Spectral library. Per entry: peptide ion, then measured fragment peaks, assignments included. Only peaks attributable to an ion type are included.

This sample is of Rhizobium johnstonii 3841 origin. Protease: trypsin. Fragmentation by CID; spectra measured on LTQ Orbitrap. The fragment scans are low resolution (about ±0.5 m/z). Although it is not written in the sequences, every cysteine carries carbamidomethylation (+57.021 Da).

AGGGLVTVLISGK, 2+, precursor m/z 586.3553
291.28 : 39 [y3], 328.36 : 24 [a5], 356.25 : 41 [b5], 404.39 : 28 [y4], 427.37 : 16 [a6]
437.28 : 11 [b6-H2O], 455.39 : 54 [b6], 517.45 : 20 [y5], 538.46 : 12 [b7-H2O], 577.58 : 35 [p-H2O++]
616.53 : 15 [y6], 717.57 : 89 [y7], 750.65 : 11 [b9-H2O], 816.56 : 100 [y8]
How sure: confident

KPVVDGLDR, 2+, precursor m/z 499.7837
175.05 : 4 [y1], 209.23 : 1 [b2-NH3], 226.19 : 3 [b2], 290.17 : 1 [y2], 307.26 : 3 [b3-H2O]
325.30 : 2 [b3], 424.43 : 2 [b4], 435.88 : 17 [y8++], 460.35 : 14 [y4], 461.31 : 1 [y4 isotope]
491.01 : 100 [p-H2O++], 521.45 : 2 [b5-H2O], 539.40 : 6 [b5], 575.35 : 6 [y5], 674.46 : 11 [y6]
773.53 : 9 [y7], 824.52 : 5 [b8], 870.57 : 25 [y8], 871.60 : 3 [y8 isotope]
How sure: confident